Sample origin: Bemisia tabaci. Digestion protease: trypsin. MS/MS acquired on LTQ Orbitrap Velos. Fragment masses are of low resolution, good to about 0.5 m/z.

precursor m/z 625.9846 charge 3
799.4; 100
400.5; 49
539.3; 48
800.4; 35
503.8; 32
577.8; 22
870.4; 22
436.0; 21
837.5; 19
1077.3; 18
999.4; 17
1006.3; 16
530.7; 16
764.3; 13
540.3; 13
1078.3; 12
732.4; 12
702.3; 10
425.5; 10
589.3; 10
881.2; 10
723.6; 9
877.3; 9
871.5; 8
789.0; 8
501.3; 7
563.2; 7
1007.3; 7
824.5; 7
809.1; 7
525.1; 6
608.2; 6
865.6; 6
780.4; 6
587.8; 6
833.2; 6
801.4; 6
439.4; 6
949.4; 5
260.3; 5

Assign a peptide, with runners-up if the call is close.
KGMALNC[+45.9877]LEAPLDVDIK [almost certain]

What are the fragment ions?
260.3	y2 +IK
589.3	y5 +DVD
702.3	y6 +L
799.4	y7 +P
400.5	y7^2+
870.4	y8 +A
436.0	y8^2+
999.4	y9 +E
780.4	y14^2+
501.3	b5
764.3	b7 +NC[+45.9877]
877.3	b8 +L
439.4	b8^2+
1006.3	b9 +E
503.8	b9^2+
1077.3	b10 +A
539.3	b10^2+
587.8	b11^2+ +P
809.1	b15^2+
530.7	b10-NH3^2+ or b10-H2O^2+
800.4	y7 isotope
871.5	y8 isotope
1007.3	b9 isotope
1078.3	b10 isotope

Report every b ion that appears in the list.
b5, b7, b8, b9, b10, b11 and b15.

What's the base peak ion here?
m/z 799.4 is due to y7, that is, the last 7 residues (PLDVDIK), charge 1+.

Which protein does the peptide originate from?
11S globulin seed storage protein 2-like protein (BEMITA_LOCUS11087, A0A7S5HFX6), residues 232 to 248.